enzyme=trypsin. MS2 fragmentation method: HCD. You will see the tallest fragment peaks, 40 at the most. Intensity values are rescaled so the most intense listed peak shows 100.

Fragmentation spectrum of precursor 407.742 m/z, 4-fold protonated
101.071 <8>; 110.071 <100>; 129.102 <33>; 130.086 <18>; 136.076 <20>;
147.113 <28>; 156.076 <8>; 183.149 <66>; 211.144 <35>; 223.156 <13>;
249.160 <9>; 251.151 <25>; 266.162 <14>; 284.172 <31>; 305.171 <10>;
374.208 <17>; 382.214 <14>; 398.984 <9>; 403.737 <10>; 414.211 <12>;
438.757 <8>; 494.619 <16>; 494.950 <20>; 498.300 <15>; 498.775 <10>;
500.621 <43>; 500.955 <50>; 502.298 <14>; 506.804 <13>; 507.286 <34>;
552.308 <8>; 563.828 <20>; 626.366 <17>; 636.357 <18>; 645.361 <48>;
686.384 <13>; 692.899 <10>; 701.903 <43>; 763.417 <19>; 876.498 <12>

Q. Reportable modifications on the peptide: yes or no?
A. No modification to report.

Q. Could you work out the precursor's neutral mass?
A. 1626.939 Da, from (m/z − 1.00728) × 4.

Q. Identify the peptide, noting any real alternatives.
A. KPLYLHLHQTLHK [99%]

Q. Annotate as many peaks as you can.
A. 101.071: immonium Q, 110.071: immonium H, 129.102: y1-18, 130.086: y1-17, 136.076: immonium Y, 147.113: y1, 183.149: int. PL-28, 211.144: int. PL, 223.156: int. LH-28, 251.151: int. LH, 266.162: y2-18, 284.172: y2, 305.171: y5-17^2, 374.208: int. PLY, 382.214: y6^2, 414.211: int. YLH, 438.757: y7^2, 494.619: b12^3, 494.950: b12^3 M+1, 498.300: y4, 498.775: y8-17^2, 500.621: y12^3, 500.955: y12^3 M+1, 502.298: b4, 507.286: y8^2, 563.828: y9^2, 626.366: y5, 636.357: y10-18^2, 645.361: y10^2, 692.899: y11-18^2, 701.903: y11^2, 763.417: y6, 876.498: y7

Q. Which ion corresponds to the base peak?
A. m/z 110.071 is immonium H: the immonium ion of histidine.